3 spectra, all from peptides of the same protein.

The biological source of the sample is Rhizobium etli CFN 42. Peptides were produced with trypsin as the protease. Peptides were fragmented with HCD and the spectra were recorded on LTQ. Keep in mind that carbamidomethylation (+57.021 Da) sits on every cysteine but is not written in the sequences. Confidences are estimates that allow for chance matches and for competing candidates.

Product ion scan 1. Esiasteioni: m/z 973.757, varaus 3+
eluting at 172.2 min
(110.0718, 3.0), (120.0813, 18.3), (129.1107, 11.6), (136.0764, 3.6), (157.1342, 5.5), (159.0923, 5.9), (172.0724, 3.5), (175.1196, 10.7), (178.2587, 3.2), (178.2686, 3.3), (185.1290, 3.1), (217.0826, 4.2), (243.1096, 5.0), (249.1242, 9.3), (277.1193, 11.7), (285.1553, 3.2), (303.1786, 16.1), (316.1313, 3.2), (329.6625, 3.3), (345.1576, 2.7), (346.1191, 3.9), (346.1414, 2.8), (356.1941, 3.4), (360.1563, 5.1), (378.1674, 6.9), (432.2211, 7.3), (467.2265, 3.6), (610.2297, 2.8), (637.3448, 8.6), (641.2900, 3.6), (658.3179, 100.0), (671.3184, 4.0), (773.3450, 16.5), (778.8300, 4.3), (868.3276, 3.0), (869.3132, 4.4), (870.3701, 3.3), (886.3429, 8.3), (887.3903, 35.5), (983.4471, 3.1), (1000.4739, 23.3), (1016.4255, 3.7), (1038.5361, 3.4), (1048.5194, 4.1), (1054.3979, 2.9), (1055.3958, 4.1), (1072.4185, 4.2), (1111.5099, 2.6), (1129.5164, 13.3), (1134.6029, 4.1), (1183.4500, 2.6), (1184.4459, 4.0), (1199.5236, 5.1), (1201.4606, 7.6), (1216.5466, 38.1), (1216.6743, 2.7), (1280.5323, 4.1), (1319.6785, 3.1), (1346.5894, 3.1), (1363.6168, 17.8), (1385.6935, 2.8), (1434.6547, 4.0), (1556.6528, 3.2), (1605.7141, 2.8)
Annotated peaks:
| m/z | ion |
|---|---|
| 175.1196 | y1 |
| 303.1786 | y2 |
| 432.2211 | y3 |
| 658.3179 | y5 |
| 329.6625 | y5^2 |
| 773.3450 | y6 |
| 887.3903 | y7 |
| 1000.4739 | y8 |
| 1129.5164 | y9 |
| 1216.5466 | y10 |
| 1363.6168 | y11 |
| 1434.6547 | y12 |
| 1605.7141 | y14 |
| 277.1193 | b2 |
| 378.1674 | b3 |
| 886.3429 | b7 |
| 1072.4185 | b8 |
| 1201.4606 | b9 |
| 1556.6528 | b13 |
| 641.2900 | y5-17 |
| 870.3701 | y7-17 |
| 983.4471 | y8-17 |
| 1111.5099 | y9-18 |
| 1199.5236 | y10-17 |
| 1346.5894 | y11-17 |
| 360.1563 | b3-18 |
| 868.3276 | b7-18 |
| 869.3132 | b7-17 |
| 1055.3958 | b8-17 |
| 1183.4500 | b9-18 |
| 1184.4459 | b9-17 |
| 249.1242 | a2 |
| 172.0724 | internal GN |
| 217.0826 | internal SE |
| 243.1096 | internal GNA |
| 285.1553 | internal LGN |
| 316.1313 | internal WE |
| 346.1191 | internal CNA |
| 356.1941 | internal LGNA |
| 120.0813 | immonium F |
| 136.0764 | immonium Y |
| 159.0923 | immonium W |
Best candidate: FETYCNAWELGNAFSELNDPEEQR
Posterior probability: 0.99

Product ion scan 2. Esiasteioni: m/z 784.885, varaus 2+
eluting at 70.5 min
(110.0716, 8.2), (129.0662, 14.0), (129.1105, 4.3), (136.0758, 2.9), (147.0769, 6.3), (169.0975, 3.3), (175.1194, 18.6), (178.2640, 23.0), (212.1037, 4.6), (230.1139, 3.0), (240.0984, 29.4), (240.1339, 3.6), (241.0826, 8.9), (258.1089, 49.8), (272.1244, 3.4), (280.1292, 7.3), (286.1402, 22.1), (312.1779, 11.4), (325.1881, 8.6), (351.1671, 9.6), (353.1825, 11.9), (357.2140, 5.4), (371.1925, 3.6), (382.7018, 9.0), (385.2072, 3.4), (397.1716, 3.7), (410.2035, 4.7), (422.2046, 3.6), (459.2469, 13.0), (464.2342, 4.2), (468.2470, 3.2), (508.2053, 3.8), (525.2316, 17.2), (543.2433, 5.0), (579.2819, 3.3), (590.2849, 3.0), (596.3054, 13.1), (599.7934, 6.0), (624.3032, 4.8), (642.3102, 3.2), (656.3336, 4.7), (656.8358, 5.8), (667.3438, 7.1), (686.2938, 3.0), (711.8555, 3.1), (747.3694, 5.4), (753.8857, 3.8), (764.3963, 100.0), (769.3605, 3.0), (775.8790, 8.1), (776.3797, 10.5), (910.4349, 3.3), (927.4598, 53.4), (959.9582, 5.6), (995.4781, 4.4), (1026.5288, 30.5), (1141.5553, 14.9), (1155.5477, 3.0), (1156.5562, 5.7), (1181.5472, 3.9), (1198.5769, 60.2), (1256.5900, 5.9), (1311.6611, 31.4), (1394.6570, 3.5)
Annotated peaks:
| m/z | ion |
|---|---|
| 175.1194 | y1 |
| 312.1779 | y2 |
| 459.2469 | y3 |
| 596.3054 | y4 |
| 667.3438 | y5 |
| 764.3963 | y6 |
| 382.7018 | y6^2 |
| 927.4598 | y7 |
| 464.2342 | y7^2 |
| 1026.5288 | y8 |
| 1141.5553 | y9 |
| 1198.5769 | y10 |
| 599.7934 | y10^2 |
| 1311.6611 | y11 |
| 656.3336 | y11^2 |
| 258.1089 | b2 |
| 371.1925 | b3 |
| 543.2433 | b5 |
| 642.3102 | b6 |
| 1394.6570 | b12 |
| 579.2819 | y4-17 |
| 747.3694 | y6-17 |
| 910.4349 | y7-17 |
| 1181.5472 | y10-17 |
| 711.8555 | y12-17^2 |
| 240.0984 | b2-18 |
| 241.0826 | b2-17 |
| 353.1825 | b3-18 |
| 410.2035 | b4-18 |
| 525.2316 | b5-18 |
| 624.3032 | b6-18 |
| 230.1139 | a2 |
| 775.8790 | p-18^2 |
| 169.0975 | internal PA |
| 272.1244 | internal GDV |
| 286.1402 | internal IGD |
| 385.2072 | internal IGDV |
| 590.2849 | internal PAHFH |
| 110.0716 | immonium H |
| 136.0758 | immonium Y |
| 656.8358 | y11^2 isotope |
| 776.3797 | p-18^2 isotope |
Best candidate: EQIGDVYPAHFHR
Posterior probability: 0.99

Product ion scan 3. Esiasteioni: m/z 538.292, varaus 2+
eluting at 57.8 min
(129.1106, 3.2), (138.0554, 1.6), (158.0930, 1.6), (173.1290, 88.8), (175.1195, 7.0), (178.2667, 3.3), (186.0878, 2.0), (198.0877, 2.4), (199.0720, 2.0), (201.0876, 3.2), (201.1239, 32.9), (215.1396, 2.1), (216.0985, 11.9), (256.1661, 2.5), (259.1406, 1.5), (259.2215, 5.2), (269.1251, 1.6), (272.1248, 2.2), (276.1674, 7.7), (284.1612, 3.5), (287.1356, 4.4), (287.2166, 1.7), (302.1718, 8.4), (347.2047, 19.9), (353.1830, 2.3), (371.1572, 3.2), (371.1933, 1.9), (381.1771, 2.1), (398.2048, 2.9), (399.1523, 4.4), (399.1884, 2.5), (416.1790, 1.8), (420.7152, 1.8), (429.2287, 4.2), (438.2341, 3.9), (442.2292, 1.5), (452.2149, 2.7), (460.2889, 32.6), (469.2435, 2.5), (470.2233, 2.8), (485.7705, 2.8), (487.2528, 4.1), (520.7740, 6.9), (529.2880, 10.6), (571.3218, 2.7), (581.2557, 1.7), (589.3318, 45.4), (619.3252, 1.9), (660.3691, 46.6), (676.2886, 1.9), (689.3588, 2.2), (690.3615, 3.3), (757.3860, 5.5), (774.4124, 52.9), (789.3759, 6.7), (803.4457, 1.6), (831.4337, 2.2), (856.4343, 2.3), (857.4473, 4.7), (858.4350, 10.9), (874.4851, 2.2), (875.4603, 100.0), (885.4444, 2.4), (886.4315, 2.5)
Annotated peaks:
| m/z | ion |
|---|---|
| 175.1195 | y1 |
| 276.1674 | y2 |
| 347.2047 | y3 |
| 460.2889 | y4 |
| 589.3318 | y5 |
| 660.3691 | y6 |
| 774.4124 | y7 |
| 875.4603 | y8 |
| 438.2341 | y8^2 |
| 201.1239 | b2 |
| 302.1718 | b3 |
| 487.2528 | b5 |
| 158.0930 | y1-17 |
| 259.1406 | y2-17 |
| 571.3218 | y5-18 |
| 757.3860 | y7-17 |
| 857.4473 | y8-18 |
| 858.4350 | y8-17 |
| 429.2287 | y8-18^2 |
| 485.7705 | y9-18^2 |
| 284.1612 | b3-18 |
| 398.2048 | b4-18 |
| 399.1884 | b4-17 |
| 469.2435 | b5-18 |
| 470.2233 | b5-17 |
| 173.1290 | a2 |
| 529.2880 | p-18^2 |
| 186.0878 | internal NA |
| 198.0877 | internal TN-18 |
| 201.0876 | internal AE |
| 215.1396 | internal LT |
| 216.0985 | internal TN |
| 269.1251 | internal TNA-18 |
| 287.1356 | internal TNA |
| 416.1790 | internal TNAE |
Best candidate: SLTNAELATR
Posterior probability: 0.99

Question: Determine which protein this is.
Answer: Lysine--tRNA ligase (lysS, Q2K424).

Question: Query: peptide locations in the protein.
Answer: EQIGDVYPAHFHR (27-39), SLTNAELATR (40-49), FETYCNAWELGNAFSELNDPEEQR (406-429).

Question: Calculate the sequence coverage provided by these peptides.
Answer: Coverage by residue: 47 of 498 (9%).